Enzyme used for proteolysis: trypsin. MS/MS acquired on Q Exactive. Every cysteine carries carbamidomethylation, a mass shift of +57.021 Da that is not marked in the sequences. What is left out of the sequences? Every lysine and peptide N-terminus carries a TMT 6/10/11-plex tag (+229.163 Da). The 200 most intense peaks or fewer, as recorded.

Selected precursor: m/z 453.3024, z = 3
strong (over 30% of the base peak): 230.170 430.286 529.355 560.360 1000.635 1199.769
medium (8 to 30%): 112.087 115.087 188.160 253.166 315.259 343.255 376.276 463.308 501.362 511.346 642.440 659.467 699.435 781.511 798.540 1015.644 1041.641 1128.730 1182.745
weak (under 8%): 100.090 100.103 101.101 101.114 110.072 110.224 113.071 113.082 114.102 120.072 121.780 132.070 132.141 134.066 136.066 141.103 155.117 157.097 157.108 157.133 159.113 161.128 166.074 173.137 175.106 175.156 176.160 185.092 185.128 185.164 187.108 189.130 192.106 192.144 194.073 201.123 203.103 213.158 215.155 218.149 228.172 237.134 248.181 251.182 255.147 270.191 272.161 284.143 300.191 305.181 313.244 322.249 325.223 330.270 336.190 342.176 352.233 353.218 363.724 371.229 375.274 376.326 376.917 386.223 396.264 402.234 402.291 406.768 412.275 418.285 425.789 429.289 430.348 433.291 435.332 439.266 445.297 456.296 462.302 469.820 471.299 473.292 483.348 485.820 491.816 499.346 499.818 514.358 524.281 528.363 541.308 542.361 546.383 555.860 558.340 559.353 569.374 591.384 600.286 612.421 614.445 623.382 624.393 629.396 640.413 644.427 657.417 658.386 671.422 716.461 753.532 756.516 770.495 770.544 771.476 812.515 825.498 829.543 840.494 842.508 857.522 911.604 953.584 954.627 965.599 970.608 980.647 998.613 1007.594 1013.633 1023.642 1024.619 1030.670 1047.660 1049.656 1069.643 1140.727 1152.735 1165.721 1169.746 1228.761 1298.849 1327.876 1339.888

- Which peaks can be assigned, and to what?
  376.276 (y1) | 463.308 (y2) | 560.360 (y3) | 716.461 (y4) | 829.543 (y5) | 1015.644 (y7) | 343.255 (b1) | 430.286 (b2) | 529.355 (b3) | 642.440 (b4) | 798.540 (b5) | 491.816 (b7++) | 445.297 (y2-H2O) | 699.435 (y4-NH3) | 812.515 (y5-NH3) | 406.768 (y5-NH3++) | 456.296 (y6-NH3++) | 998.613 (y7-NH3) | 499.818 (y7-NH3++) | 412.275 (b2-H2O) | 511.346 (b3-H2O) | 781.511 (b5-NH3) | 965.599 (b7-NH3) | 315.259 (a1) | 402.291 (a2) | 501.362 (a3) | 614.445 (a4) | 770.544 (a5) | 157.097 (internal PS-CO) | 159.113 (internal SV-CO) | 185.092 (internal PS) | 185.164 (internal VI-CO) | 187.108 (internal SV) | 213.158 (internal VI) | 270.191 (internal IR) | 300.191 (internal SVI) | 112.087 (R-NH3 immonium) | 230.170 (tag ion)

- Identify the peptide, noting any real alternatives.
  ISVIRPSK
Confidence: 0.99

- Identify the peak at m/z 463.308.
  That's y2 at m/z 463.308, in other words the last 2 residues (SK), charge 1+.